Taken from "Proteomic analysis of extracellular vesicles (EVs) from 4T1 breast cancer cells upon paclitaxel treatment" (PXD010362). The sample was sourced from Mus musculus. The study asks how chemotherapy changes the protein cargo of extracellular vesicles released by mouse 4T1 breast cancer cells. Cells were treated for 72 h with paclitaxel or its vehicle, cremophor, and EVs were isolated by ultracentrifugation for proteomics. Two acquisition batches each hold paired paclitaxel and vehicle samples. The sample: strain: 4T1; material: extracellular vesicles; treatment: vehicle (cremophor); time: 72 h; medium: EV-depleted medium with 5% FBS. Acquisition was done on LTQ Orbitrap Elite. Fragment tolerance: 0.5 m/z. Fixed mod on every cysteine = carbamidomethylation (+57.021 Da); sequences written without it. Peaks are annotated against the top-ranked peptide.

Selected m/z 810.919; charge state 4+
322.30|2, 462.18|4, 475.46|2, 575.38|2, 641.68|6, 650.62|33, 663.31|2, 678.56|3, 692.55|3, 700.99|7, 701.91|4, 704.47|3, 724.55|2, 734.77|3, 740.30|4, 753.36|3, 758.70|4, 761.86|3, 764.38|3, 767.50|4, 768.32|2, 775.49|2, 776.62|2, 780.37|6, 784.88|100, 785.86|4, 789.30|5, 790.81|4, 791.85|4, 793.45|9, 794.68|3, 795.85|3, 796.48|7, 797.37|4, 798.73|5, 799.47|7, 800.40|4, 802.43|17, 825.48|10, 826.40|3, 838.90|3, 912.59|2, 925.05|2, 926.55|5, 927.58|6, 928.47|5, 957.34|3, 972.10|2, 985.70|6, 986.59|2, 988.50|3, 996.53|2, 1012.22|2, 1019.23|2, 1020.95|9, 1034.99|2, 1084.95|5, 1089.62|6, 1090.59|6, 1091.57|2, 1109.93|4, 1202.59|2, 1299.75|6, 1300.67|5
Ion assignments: no assignments
Leading candidate: not identified